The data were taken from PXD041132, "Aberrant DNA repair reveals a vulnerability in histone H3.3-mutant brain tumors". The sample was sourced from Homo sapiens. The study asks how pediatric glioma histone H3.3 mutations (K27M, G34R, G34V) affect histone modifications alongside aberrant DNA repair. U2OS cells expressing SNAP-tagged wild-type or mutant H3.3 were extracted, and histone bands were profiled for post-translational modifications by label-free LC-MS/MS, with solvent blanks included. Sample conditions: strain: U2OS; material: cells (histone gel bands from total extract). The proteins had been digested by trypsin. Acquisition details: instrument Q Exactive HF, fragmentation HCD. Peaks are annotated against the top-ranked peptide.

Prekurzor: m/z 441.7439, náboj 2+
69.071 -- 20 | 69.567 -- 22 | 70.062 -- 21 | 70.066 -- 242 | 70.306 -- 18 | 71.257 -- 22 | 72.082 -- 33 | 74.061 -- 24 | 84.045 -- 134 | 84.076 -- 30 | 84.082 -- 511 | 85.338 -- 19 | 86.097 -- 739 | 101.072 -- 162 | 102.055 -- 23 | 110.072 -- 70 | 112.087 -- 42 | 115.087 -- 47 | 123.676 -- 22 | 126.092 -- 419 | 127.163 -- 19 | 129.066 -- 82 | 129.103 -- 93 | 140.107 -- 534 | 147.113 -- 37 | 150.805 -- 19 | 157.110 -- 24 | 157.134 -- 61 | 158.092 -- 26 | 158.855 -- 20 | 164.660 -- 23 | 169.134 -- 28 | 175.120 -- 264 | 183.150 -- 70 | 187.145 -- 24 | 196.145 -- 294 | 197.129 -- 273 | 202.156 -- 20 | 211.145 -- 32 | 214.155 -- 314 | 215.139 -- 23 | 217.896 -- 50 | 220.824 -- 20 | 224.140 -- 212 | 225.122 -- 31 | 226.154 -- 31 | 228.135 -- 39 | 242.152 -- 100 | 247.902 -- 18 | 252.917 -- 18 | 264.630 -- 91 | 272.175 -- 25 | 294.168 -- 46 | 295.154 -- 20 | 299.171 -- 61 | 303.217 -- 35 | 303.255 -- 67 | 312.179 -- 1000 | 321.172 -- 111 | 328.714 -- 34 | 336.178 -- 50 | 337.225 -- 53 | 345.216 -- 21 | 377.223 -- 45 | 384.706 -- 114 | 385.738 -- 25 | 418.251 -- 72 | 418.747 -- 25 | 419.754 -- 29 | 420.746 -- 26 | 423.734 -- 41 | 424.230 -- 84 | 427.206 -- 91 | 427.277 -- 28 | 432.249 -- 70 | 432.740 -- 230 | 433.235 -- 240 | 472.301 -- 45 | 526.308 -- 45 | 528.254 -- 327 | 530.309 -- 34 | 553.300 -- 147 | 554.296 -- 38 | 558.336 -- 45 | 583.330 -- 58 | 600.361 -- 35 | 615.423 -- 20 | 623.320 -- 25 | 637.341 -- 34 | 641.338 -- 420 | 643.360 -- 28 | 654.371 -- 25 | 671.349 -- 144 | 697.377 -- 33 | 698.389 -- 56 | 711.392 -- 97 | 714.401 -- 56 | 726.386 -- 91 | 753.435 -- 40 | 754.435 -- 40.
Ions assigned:
y(1) +R	175.120
y(2) +H	312.179
y(3) +D	427.206
y(4) +T	528.254
y(4)^2	264.630
y(5) +I	641.338
y(5)^2	321.172
b(2) +QI	242.152
y(1)-18	157.110
y(1)-17	158.092
y(2)-18	294.168
y(2)-17	295.154
b(2)-18	224.140
b(2)-17	225.122
b(3)-18	337.225
b(5)-18	553.300
a(1)	101.072
a(2)	214.155
p-18^2	432.740
p-17^2	433.235
internal IT-28	187.145
internal IT-18	197.129
internal IT	215.139
imm T	74.061
imm Q-17	84.045
imm L/I	86.097
imm H	110.072
imm R-17	112.087
Candidate sequences:
* QIITDHR, probability 0.99
Calculated monoisotopic mass: 881.4719 Da
Error: +1.5 ppm
Measured neutral mass: 881.473 Da
Order not fixed by the main ion series: Q1-I2